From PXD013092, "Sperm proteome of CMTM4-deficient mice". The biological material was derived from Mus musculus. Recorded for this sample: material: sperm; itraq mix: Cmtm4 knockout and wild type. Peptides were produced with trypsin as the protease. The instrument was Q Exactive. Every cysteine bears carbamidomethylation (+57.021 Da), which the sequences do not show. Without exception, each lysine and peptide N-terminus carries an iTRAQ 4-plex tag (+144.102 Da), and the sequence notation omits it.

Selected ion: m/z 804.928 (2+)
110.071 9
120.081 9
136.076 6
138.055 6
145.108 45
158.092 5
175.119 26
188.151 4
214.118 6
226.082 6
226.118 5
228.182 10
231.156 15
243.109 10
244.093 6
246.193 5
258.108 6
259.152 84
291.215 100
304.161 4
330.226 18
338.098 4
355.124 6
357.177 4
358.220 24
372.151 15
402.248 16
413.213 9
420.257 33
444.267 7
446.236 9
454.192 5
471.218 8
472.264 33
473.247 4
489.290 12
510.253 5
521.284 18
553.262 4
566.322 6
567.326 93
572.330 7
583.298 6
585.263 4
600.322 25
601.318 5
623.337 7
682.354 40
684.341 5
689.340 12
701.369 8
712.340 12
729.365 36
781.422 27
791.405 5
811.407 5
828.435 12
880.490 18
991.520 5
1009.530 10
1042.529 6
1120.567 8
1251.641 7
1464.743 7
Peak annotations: 291.22 [y1] | 420.26 [y2] | 567.33 [y3] | 682.35 [y4] | 781.42 [y5] | 880.49 [y6] | 1009.53 [y7] | 1251.64 [y9] | 259.15 [b1] | 358.22 [b2] | 472.26 [b3] | 600.32 [b4] | 729.37 [b5] | 828.44 [b6] | 1042.53 [b8] | 402.25 [y2-H2O] | 991.52 [y7-H2O] | 1120.57 [y8-NH3] | 583.30 [b4-NH3] | 712.34 [b5-NH3] | 811.41 [b6-NH3] | 231.16 [a1] | 330.23 [a2] | 444.27 [a3] | 572.33 [a4] | 701.37 [a5] | 214.12 [internal VN] | 243.11 [internal NQ] | 258.11 [internal QE] | 357.18 [internal QEV] | 372.15 [internal NQE] | 471.22 [internal VNQE] | 120.08 [Imm-F] | 145.11 [cleaved tag]
Match: NVNQEVVDFEK
Posterior probability: 99%
Other contenders: none in contention
Modified residues: only the fixed ones
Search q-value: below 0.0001
Order not fixed by the main ion series: none